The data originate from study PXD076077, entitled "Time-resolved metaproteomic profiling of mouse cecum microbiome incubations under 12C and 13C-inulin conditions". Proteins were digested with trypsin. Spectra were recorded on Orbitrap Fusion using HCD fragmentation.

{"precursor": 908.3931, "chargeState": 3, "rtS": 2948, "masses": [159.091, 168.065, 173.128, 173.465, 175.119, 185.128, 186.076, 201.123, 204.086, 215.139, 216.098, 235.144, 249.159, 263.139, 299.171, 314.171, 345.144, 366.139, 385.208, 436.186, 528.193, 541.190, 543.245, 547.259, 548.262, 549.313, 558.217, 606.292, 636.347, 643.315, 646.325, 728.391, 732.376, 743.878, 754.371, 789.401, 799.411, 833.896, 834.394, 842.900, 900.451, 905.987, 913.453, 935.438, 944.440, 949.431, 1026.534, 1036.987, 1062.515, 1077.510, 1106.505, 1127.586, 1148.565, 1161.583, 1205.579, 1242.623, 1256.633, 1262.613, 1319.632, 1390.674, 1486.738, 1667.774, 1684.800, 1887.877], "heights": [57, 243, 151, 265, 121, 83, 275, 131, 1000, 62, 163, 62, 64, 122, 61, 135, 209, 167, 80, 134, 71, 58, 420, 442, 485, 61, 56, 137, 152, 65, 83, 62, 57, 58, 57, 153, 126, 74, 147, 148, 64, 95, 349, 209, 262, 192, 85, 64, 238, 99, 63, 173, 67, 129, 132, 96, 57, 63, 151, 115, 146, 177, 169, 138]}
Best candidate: QADNETINYSNFLR carrying about 1038 Da of N-glycan of unsettled composition
ID confidence: probable
Fragment assignments: 168.065 (oxonium HexNAc-2H2O); 175.119 (y1); 186.076 (oxonium HexNAc-H2O); 204.086 (oxonium HexNAc); 366.139 (oxonium HexHexNAc); 528.193 (oxonium Hex2HexNAc); 541.190 (b5-NH3); 549.313 (y4); 558.217 (b5); 636.347 (y5); 799.411 (y6); 842.900 (Y0 2+); 913.453 (y7); 944.440 (Y1 2+); 1026.534 (y8); 1127.586 (y9); 1256.633 (y10); 1684.800 (Y0); 1887.877 (Y1)